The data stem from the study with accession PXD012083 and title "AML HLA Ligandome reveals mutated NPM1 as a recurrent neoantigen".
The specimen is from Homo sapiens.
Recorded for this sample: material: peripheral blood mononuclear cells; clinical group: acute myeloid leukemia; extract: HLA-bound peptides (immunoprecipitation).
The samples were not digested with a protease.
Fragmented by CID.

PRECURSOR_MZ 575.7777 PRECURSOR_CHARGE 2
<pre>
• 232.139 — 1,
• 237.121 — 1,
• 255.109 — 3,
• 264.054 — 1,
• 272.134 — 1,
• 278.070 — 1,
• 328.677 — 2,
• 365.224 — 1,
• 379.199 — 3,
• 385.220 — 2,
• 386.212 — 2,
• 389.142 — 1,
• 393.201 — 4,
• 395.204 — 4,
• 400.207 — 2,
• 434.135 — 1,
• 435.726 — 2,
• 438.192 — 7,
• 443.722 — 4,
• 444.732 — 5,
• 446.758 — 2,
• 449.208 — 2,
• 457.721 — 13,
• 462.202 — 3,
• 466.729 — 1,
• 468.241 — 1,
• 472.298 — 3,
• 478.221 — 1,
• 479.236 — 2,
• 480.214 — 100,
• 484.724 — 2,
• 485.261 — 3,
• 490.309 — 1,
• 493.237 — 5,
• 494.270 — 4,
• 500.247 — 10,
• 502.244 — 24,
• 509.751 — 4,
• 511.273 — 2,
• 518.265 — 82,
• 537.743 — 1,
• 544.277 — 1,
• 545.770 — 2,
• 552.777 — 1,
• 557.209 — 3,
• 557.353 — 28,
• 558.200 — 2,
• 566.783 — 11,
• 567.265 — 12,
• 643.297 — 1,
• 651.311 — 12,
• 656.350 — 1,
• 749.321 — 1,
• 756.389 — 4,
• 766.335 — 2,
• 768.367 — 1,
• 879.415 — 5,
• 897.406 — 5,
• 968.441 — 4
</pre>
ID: DRLDREEAF
Match confidence: firm
Chemical formula: C48H75N15O18 | Calculated monoisotopic mass: 1149.5415 Da | Intensity explained: 42% | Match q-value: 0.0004 | Protein: E3 ubiquitin-protein ligase RLIM (RLIM, Q9NVW2) | Precursor neutral mass: 1149.541 Da | Residues the ladder does not order: none
Fragment matches:
y2 237.121
y5 651.311
y6 766.335
y7 879.415
y8^2 518.265
b2 272.134
b3 385.220
b4 500.247
b5 656.350
b5^2 328.677
b6^2 393.201
b7^2 457.721
b8^2 493.237
y6-NH3 749.321
y8-NH3^2 509.751
b2-NH3 255.109
b6-NH3 768.367
b7-NH3 897.406
b7-NH3^2 449.208
b8-NH3 968.441
b8-NH3^2 484.724
p-NH3^2 567.265